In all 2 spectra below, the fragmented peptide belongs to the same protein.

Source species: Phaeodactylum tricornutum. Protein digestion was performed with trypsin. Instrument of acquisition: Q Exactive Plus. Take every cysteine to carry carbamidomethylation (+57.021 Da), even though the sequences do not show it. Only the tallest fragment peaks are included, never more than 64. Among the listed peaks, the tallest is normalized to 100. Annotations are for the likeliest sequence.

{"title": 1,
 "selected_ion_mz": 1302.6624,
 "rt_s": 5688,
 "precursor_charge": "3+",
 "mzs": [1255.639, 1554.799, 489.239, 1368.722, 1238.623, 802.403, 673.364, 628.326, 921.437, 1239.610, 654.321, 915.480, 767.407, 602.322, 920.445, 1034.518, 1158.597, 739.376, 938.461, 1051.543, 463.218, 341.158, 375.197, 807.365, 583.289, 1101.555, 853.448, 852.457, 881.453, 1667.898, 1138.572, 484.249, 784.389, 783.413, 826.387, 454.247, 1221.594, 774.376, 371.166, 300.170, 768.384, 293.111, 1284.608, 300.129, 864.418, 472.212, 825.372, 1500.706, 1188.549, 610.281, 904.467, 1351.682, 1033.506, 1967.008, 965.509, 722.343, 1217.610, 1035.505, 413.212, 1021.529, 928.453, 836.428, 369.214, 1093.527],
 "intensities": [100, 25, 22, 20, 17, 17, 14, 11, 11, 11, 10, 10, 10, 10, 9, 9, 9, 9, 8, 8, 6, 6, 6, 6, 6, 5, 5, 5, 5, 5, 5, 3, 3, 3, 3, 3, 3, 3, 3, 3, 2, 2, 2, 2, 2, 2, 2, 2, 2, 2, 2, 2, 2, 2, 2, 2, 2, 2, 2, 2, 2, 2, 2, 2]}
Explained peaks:
ion	m/z
y3 +NNK	375.197
y4 +N	489.239
y5 +I	602.322
y6 +A	673.364
y7 +E	802.403
y8 +L	915.480
y9 +W	1101.555
y10 +G	1158.597
y11 +P	1255.639
y11^2	628.326
y12 +L	1368.722
y13 +W	1554.799
y14 +I	1667.898
y17 +GNQ	1967.008
b4	463.218
b5 +F	610.281
b7 +NT	825.372
b8 +L	938.461
b9 +L	1051.543
b10 +S	1138.572
b14	1500.706
y4-17	472.212
y7-18	784.389
y11-17	1238.623
y12-17	1351.682
b7-18	807.365
b8-18	920.445
b8-17	921.437
b9-17	1034.518
internal YE	293.111
internal GNQ	300.129
internal IW	300.170
internal PGW	341.158
internal PATV	369.214
internal AGNQ	371.166
internal GNQI	413.212
internal PGWLE	583.289
internal PGWLEA	654.321
Call: AVYEFNTLLSSSTSPATVAGNQIWLPGWLEAINNNK - high

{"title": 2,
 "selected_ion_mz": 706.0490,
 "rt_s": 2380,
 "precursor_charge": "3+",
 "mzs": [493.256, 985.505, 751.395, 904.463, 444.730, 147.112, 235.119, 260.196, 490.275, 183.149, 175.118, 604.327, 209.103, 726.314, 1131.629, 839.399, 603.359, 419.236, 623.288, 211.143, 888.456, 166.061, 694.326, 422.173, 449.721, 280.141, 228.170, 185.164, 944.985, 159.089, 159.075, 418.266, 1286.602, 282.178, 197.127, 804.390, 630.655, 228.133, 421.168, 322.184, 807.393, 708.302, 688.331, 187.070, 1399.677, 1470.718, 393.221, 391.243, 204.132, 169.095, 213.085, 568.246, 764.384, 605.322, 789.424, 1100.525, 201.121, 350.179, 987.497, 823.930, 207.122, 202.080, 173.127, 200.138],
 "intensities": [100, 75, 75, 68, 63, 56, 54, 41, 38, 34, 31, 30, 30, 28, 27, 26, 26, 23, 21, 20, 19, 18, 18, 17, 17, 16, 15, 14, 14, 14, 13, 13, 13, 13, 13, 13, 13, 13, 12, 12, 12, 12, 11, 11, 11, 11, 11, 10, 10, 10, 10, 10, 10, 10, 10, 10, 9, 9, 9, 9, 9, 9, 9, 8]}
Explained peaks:
ion	m/z
y1 +K	147.112
y2 +I	260.196
y4 +SA	418.266
y6 +GE	604.327
y7 +F	751.395
y8 +H	888.456
y8^2	444.730
y9 +P	985.505
y9^2	493.256
y10 +D	1100.525
y11 +W	1286.602
y13 +AI	1470.718
y14^2 +H	804.390
y17^2 +PIA	944.985
b2 +VK	228.170
b10	1131.629
y4-17^2	201.121
b2-17	211.143
internal SA	159.075
internal GE	187.070
internal PH-28	207.122
internal AH	209.103
internal DP	213.085
internal PH	235.119
internal AHA	280.141
internal PIA	282.178
internal IAH	322.184
internal IAHA	393.221
internal PIAH	419.236
internal FGES	421.168
internal PIAHA	490.275
internal PHFGE	568.246
internal PIAHAI	603.359
immonium W	159.089
Call: VKPIAHAIWDPHFGESAIK - high

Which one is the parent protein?
Photosystem I P700 chlorophyll a apoprotein A2 (psaB, A0T0M7).

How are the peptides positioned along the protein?
VKPIAHAIWDPHFGESAIK (84-102), AVYEFNTLLSSSTSPATVAGNQIWLPGWLEAINNNK (469-504).

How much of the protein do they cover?
The coverage comes to 55 of 733 residues, or 8%.